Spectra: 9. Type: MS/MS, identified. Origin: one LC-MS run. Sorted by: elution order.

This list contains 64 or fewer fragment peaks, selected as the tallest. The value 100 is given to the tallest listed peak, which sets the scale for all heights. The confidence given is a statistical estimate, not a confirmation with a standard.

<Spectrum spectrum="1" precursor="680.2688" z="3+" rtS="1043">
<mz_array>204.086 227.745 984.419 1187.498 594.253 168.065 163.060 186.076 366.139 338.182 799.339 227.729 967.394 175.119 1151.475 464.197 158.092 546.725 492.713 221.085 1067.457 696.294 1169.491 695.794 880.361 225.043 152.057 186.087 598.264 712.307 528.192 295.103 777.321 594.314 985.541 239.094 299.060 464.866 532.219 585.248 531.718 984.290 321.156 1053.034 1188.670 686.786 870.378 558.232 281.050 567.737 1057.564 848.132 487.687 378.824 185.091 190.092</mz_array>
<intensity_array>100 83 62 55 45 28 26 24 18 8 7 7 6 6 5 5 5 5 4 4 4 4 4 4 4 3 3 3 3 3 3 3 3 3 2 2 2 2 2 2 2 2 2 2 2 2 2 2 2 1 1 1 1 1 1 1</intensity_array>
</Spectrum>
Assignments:
a2+	158.092
HexNAc-2H2O	168.065
y1+	175.119
HexNAc-H2O	186.076
b2+	186.087
HexNAc	204.086
y2-NH3+	321.156
y2+	338.182
HexHexNAc	366.139
Y2+++	464.197
Y0++	492.713
Hex2HexNAc	528.192
Y1++	594.253
y4+	598.264
Y2++	695.794
Y2++ iso1	696.294
y5+	712.307
y6+	799.339
y7+	870.378
Y0+	984.419
Y1+	1187.498
Possible sequences: {"N(HexNAc2Hex4)ASNMEYR": "good"}
Modifications: an N-glycan of composition HexNAc2Hex4 on N1
Error: +0.7 ppm

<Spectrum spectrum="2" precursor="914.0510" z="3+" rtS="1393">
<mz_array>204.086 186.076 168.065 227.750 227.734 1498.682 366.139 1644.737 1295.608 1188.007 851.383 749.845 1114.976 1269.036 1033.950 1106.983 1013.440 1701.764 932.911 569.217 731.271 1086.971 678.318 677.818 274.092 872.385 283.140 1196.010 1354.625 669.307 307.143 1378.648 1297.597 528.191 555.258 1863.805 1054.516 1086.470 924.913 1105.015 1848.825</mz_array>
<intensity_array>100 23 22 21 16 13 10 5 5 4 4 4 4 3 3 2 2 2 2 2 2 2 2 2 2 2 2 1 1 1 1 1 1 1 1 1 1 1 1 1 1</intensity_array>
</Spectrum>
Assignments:
HexNAc-2H2O	168.065
HexNAc-H2O	186.076
HexNAc	204.086
internal-PGQ	283.140
y2+	307.143
HexHexNAc	366.139
Hex2HexNAc	528.191
y4+	555.258
y5+	669.307
Y1++	749.845
Y2++	851.383
Y4++	1013.440
y9+	1054.516
Y0+	1295.608
Y1+	1498.682
Y1+Fuc+	1644.737
Y2+	1701.764
Y3+	1863.805
Possible sequences: {"GSPGQTVN(HexNAc4Hex3Fuc1)FTC(cam)K": "good"}
Modifications: an N-glycan of composition HexNAc4Hex3Fuc1 on N8 and carbamidomethylation on C11
Error: -0.1 ppm

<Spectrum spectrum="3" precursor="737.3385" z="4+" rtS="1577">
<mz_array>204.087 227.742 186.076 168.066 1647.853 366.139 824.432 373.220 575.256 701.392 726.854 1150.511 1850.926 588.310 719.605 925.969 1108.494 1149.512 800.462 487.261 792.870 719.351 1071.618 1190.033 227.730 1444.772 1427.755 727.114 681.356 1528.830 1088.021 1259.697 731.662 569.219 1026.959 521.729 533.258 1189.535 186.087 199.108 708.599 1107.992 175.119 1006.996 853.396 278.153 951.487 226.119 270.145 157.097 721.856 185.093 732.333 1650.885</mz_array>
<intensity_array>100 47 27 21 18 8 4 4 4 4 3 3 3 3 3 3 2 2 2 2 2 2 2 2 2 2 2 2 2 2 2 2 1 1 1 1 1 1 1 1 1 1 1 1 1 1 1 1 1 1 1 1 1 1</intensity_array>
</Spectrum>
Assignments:
HexNAc-2H2O	168.066
y1+	175.119
HexNAc-H2O	186.076
b2+	186.087
internal-PT	199.108
HexNAc	204.087
HexHexNAc	366.139
y3+	373.220
y4+	487.261
y5+	588.310
y6+	701.392
y7+	800.462
Y1++	824.432
Y2++	925.969
Y3++	1006.996
y10+	1071.618
Y4++	1088.021
y12+	1259.697
Y0+	1444.772
Y1+	1647.853
Y2+	1850.926
Possible sequences: {"AN(HexNAc5Hex3)STGTLVITNPTR": "good"}
Modifications: an N-glycan of composition HexNAc5Hex3 on N2
Error: +0.5 ppm

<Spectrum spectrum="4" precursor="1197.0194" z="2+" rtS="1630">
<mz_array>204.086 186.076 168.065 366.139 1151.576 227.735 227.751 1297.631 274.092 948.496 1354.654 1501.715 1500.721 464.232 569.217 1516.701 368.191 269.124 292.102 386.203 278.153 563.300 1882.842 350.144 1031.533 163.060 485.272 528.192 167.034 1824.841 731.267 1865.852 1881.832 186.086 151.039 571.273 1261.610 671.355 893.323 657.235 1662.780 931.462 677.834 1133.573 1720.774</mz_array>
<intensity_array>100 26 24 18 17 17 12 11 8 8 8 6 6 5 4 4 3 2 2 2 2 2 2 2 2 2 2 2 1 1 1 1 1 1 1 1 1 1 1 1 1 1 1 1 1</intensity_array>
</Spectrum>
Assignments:
HexNAc-2H2O	168.065
HexNAc-H2O	186.076
b2+	186.086
HexNAc	204.086
b3-H2O+	269.124
y2+	278.153
HexHexNAc	366.139
b4-H2O+	368.191
b4+	386.203
y3+	464.232
b5+	485.272
Hex2HexNAc	528.192
y4+	563.300
b6+	671.355
Y2++	677.834
Y0+	948.496
Y1+	1151.576
Y1+Fuc+	1297.631
Y2+	1354.654
Y2+Fuc+	1500.721
Y2+Fuc+ iso1	1501.715
Y3+	1516.701
Possible sequences: {"NATVVWMK plus an N-glycan near 1445 Da; its composition is open": "good"}

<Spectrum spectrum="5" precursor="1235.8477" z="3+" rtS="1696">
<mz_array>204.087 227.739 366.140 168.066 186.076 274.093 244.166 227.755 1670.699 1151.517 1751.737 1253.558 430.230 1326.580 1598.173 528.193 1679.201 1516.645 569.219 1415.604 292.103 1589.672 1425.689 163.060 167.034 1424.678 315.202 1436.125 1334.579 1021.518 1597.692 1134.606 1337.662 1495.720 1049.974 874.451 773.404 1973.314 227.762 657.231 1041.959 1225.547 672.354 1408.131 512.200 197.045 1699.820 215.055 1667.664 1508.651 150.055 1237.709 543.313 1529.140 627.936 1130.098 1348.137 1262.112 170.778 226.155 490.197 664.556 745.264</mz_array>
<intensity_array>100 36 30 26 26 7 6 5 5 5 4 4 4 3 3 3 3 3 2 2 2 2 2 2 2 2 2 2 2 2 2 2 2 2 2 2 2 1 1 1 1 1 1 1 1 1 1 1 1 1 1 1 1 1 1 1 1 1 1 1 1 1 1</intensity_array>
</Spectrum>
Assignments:
HexNAc-2H2O	168.066
HexNAc-H2O	186.076
HexNAc	204.087
y2-H2O+	226.155
y2+	244.166
y3+	315.202
HexHexNAc	366.140
y4+	430.230
HexHexNAcFuc	512.200
Hex2HexNAc	528.193
y5+	543.313
y6+	672.354
b8-NH3+	745.264
y7+	773.404
y8+	874.451
y9+	1021.518
Y0++	1049.974
Y1++	1151.517
y12+	1337.662
y13+	1424.678
y13+ iso1	1425.689
y14+	1495.720
Possible sequences: {"GTNESDASSTQFTTEIDAPK plus an N-glycan near 1607 Da; its composition is open": "good"}

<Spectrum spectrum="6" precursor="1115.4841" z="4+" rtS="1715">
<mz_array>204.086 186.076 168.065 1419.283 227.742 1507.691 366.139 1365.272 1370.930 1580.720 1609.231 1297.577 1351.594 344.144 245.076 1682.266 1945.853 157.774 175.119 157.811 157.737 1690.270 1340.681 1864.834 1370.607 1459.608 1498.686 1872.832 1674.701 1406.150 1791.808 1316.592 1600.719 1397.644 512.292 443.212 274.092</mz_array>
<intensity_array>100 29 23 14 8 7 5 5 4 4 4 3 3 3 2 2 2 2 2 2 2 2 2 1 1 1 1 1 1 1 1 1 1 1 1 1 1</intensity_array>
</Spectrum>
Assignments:
HexNAc-2H2O	168.065
y1+	175.119
HexNAc-H2O	186.076
HexNAc	204.086
b2+	245.076
b3+	344.144
HexHexNAc	366.139
b4+	443.212
y4+	512.292
Y0++	1406.150
b12+	1459.608
Y1++	1507.691
Y1+Fuc++	1580.720
Y2++	1609.231
b14+	1674.701
Y2+Fuc++	1682.266
Possible sequences: {"EDVVFTC(cam)QVEHDSQPAITEN(HexNAc5Hex3Fuc1)HTVR": "good"}
Modifications: carbamidomethylation on C7 and an N-glycan of composition HexNAc5Hex3Fuc1 on N20
Error: +0.2 ppm

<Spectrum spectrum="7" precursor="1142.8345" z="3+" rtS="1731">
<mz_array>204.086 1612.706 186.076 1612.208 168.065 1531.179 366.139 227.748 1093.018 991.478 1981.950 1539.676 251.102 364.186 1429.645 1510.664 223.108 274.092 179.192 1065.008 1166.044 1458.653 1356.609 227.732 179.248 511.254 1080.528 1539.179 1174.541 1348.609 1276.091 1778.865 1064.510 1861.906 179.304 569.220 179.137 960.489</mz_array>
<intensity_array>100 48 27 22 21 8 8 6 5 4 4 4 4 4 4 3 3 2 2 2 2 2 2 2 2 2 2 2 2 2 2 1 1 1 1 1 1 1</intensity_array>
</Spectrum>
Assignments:
HexNAc-2H2O	168.065
HexNAc-H2O	186.076
HexNAc	204.086
a2+	223.108
b2+	251.102
b3+	364.186
HexHexNAc	366.139
b4+	511.254
Y1++	991.478
Y1+Fuc++	1064.510
Y1+Fuc++ iso1	1065.008
Y2++	1093.018
Y2+Fuc++	1166.044
Y0+	1778.865
Y1+	1981.950
Possible sequences: {"SYIFIYDGNKN(HexNAc5Hex3Fuc1)STTR": "good"}
Modifications: an N-glycan of composition HexNAc5Hex3Fuc1 on N11
Error: +1.4 ppm

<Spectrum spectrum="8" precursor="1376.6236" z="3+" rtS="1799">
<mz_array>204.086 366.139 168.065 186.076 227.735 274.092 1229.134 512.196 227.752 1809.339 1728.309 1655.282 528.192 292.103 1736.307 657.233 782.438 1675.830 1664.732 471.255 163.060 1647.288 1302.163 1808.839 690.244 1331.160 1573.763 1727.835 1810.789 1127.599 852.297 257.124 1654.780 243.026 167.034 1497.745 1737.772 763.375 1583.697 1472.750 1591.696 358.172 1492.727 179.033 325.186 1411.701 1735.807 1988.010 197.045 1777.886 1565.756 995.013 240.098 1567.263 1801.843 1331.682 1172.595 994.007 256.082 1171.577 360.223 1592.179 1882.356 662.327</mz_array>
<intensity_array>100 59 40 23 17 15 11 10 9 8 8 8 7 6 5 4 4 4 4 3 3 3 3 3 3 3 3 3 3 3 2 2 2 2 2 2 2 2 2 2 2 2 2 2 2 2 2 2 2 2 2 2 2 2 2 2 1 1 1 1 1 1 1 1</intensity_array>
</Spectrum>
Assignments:
HexNAc-2H2O	168.065
HexNAc-H2O	186.076
HexNAc	204.086
internal-QQ	257.124
b3-H2O+	325.186
internal-TQQ	358.172
HexHexNAc	366.139
b4+	471.255
HexHexNAcFuc	512.196
Hex2HexNAc	528.192
y5+	662.327
y6+	763.375
b7+	782.438
Y0++	1127.599
Y1++	1229.134
Y1+Fuc++	1302.163
Y3++	1411.701
y13+	1472.750
Y4++	1492.727
Y5++	1573.763
Possible sequences: {"ITQQPLTPASQVNLTC(cam)QVQK plus an N-glycan near 1874 Da; its composition is open": "good"}

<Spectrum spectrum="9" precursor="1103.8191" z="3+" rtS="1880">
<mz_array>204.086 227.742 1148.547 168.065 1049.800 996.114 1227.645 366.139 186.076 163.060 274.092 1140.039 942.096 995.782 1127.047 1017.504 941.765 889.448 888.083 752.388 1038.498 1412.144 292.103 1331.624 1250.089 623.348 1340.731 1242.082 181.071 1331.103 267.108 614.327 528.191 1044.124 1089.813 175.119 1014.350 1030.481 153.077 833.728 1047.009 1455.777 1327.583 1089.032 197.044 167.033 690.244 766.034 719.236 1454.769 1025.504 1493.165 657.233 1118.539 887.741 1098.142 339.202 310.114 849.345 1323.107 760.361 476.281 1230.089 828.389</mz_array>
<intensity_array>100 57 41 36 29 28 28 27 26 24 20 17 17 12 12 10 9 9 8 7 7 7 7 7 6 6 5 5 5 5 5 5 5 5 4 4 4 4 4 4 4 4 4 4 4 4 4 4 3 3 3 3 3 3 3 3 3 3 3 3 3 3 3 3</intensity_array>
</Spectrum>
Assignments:
HexNAc-2H2O	168.065
y1+	175.119
HexNAc-H2O	186.076
HexNAc	204.086
b2+	267.108
internal-PIQ	339.202
HexHexNAc	366.139
y4+	476.281
Hex2HexNAc	528.191
y10++	614.327
y5+	623.348
y6+	752.388
y7+	889.448
y8+	1017.504
Y0++	1025.504
Y1++	1127.047
y10+	1227.645
y11+	1340.731
y12+	1454.769
y12+ iso1	1455.777
Possible sequences: {"HENNTNLPIQHEFSLTR with an N-glycan of about 1257 Da, composition not settled, taking the precursor as the M+2 isotope peak": "good"}

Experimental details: Enzymatic digestion was performed using trypsin. Peptides were fragmented with HCD.